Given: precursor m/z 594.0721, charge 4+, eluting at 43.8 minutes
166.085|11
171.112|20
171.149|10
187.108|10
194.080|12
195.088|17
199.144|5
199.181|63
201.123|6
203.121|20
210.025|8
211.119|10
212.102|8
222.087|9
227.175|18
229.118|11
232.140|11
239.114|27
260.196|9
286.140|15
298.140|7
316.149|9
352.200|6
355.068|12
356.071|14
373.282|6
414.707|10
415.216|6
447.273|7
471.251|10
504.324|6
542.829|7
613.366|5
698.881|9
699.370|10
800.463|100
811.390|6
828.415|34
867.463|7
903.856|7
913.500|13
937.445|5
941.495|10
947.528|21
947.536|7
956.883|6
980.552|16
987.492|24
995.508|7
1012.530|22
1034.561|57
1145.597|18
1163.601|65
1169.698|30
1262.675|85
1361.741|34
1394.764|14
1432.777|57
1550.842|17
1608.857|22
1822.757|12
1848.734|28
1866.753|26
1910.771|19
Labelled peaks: [(171.112, "int. AV"), (171.149, "int. VV-CO"), (199.144, "int. VV"), (201.123, "int. DL-CO"), (229.118, "int. DL"), (232.140, "y2"), (298.140, "int. VES-H2O"), (316.149, "int. VES"), (414.707, "b7^2"), (415.216, "int. VVES"), (471.251, "b8^2"), (699.370, "b6"), (800.463, "y7"), (811.390, "b7-NH3"), (828.415, "b7"), (913.500, "a8"), (941.495, "b8"), (947.528, "y8"), (995.508, "b9-NH3"), (1012.530, "b9"), (1034.561, "y9"), (1145.597, "y10-H2O"), (1163.601, "y10"), (1262.675, "y11"), (1361.741, "y12"), (1432.777, "y13")]
What it could be:
1. VKDDLQELAVVESFPTKIEGR (0.99)
Mods: none; Elemental formula: C105H173N27O35; Calculated monoisotopic mass: 2372.2587 Da; Mass error: +0.2 ppm; Explained intensity: 54%; Bonds covered: 10 of 20; Observed mass: 2372.259 Da; Residues the ladder does not order: V1-Q6, P15-E19, G20-R21

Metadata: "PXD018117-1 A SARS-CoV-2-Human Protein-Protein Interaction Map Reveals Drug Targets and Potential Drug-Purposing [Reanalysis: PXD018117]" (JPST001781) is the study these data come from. Affinity-purification mass spectrometry was used to map physical interactions between 26 SARS-CoV-2 proteins, used as baits, and human host proteins in cultured human cells, to find druggable host factors. Digestion protease: trypsin. The data come from Q Exactive Plus.